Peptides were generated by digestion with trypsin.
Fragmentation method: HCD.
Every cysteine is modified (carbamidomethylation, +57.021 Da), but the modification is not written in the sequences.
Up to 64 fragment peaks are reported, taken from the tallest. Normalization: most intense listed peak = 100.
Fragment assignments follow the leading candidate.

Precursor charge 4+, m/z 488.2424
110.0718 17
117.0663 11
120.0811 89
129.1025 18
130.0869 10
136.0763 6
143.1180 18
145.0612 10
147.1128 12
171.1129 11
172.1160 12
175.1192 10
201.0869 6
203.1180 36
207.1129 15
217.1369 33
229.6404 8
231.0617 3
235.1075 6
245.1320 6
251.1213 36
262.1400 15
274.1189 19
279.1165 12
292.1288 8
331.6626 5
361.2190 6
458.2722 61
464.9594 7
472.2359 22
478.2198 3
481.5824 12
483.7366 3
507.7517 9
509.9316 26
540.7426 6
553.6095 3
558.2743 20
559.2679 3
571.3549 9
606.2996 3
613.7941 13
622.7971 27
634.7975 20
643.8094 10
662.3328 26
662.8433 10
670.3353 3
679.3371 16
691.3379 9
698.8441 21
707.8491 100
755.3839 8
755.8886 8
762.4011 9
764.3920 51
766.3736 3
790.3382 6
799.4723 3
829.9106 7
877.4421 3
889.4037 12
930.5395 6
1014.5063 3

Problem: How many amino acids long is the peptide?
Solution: Residue count: 17.

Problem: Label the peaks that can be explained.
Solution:
147.1128  y1 +K
262.1400  y2 +D
478.2198  y4 +SE
762.4011  y6 +RK
877.4421  y7 +D
1014.5063  y8 +H
507.7517  y8²⁺
558.2743  y9²⁺ +T
622.7971  y10²⁺ +E
679.3371  y11²⁺ +L
707.8491  y12²⁺ +G
472.2359  y12³⁺
764.3920  y13²⁺ +L
509.9316  y13³⁺
829.9106  y14²⁺ +M
553.6095  y14³⁺
145.0612  b2 +GS
292.1288  b3 +F
129.1025  y1-H2O
130.0869  y1-NH3
613.7941  y10-H2O²⁺
670.3353  y11-H2O²⁺
698.8441  y12-H2O²⁺
755.3839  y13-H2O²⁺
274.1189  b3-H2O
117.0663  a2
483.7366  precursor-H2O⁴⁺
143.1180  LG-CO internal
171.1129  LG internal
207.1129  SF-CO internal
217.1369  ML-CO internal
235.1075  SF internal
245.1320  ML internal
251.1213  FM-CO internal
279.1165  FM internal
110.0718  imm H
120.0811  imm F
755.8886  y13-H2O²⁺ 13C

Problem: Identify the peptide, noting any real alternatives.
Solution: GSFMLGLETHDRKSEDK (99%)

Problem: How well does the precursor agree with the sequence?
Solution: Referenced to the computed m/z of 488.2401, the error is +4.7 ppm.